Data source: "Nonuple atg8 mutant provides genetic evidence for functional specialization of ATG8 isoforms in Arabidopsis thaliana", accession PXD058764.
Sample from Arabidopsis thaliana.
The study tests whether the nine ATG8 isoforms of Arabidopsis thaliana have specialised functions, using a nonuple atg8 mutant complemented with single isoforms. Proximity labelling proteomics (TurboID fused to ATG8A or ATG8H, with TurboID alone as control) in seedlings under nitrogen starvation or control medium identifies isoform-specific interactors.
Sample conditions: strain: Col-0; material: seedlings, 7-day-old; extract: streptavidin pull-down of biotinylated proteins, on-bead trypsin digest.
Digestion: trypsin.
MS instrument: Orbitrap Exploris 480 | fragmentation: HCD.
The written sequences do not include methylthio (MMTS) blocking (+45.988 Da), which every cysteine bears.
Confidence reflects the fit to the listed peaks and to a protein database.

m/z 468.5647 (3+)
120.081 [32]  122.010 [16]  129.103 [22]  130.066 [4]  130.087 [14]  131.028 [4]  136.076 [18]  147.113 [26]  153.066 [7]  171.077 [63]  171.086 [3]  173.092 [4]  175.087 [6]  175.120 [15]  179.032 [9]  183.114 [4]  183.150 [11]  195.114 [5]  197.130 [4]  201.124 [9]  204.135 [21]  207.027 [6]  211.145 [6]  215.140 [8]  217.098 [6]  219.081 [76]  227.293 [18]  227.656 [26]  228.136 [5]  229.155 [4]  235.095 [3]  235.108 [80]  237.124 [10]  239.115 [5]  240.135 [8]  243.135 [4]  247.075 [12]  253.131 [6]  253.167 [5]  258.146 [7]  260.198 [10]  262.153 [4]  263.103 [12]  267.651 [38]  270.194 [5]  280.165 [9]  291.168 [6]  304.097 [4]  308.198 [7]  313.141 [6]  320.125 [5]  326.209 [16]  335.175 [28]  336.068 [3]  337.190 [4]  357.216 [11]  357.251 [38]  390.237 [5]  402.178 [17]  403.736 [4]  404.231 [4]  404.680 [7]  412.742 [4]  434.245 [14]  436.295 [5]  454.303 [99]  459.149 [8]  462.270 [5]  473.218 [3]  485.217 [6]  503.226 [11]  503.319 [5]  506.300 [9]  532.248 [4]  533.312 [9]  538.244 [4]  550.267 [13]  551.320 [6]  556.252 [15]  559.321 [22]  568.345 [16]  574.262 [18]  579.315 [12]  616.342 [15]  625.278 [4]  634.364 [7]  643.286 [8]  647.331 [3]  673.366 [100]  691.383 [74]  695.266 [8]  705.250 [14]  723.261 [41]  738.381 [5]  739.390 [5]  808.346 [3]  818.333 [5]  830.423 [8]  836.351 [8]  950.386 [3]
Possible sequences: {"TYHTACLNPPLK": "99%"}
Elemental formula: C62H98N16O17S2; Calculated monoisotopic mass: 1402.6737 Da; Stretches of unproven order: T1-H3
Peak assignments: 129.103 y1-H2O | 130.087 y1-NH3 | 136.076 Imm-Y | 147.113 y1 | 227.656 y4^2 | 237.124 a2 | 260.198 y2 | 308.198 internal PPL | 357.251 y3 | 402.178 b3 | 436.295 y4-H2O | 454.303 y4 | 459.149 internal HTAC | 473.218 internal YHTA | 485.217 b4-H2O | 503.226 b4 | 551.320 y5-NH3 | 556.252 b5-H2O | 568.345 y5 | 574.262 b5 | 695.266 a6 | 705.250 b6-H2O | 723.261 b6 | 808.346 a7 | 818.333 b7-H2O | 830.423 y7 | 836.351 b7 | 950.386 b8